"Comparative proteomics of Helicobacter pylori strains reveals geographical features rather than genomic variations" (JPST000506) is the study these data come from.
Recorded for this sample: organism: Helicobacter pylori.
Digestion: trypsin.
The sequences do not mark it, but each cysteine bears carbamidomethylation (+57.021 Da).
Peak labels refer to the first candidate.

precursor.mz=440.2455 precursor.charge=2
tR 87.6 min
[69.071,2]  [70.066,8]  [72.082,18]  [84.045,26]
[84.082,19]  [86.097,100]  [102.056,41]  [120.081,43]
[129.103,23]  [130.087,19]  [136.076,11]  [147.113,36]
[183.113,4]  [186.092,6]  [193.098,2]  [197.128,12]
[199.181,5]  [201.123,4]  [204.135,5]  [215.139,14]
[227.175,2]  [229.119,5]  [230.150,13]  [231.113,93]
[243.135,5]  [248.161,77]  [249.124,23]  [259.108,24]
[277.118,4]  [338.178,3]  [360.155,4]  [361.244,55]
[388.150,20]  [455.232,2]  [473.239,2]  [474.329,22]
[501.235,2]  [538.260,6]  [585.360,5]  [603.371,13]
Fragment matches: 147.113 -> y1, 248.161 -> y2, 361.244 -> y3, 474.329 -> y4, 603.371 -> y5, 277.118 -> b2, 129.103 -> y1-H2O, 130.087 -> y1-NH3, 230.150 -> y2-H2O, 585.360 -> y5-H2O, 259.108 -> b2-H2O, 388.150 -> b3-H2O, 501.235 -> b4-H2O, 102.056 -> a1, 249.124 -> a2, 197.128 -> int IT-H2O, 199.181 -> int II-CO, 215.139 -> int IT, 227.175 -> int II, 243.135 -> int EI, 84.045 -> Imm-E-H2O, 84.082 -> Imm-K-NH3, 86.097 -> Imm-L/I, 120.081 -> Imm-F
Peptide: EFEIITK
Assignment confidence: near certain
Formula: C41H66N8O13; Theoretical neutral mass: 878.4749 Da; Error: +1.7 ppm; Intensity explained: 77%; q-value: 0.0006; From protein: Type IV secretion system protein CagE (cagE, Q48252); Taxon: Helicobacter pylori; Order taken from the database: E1-F2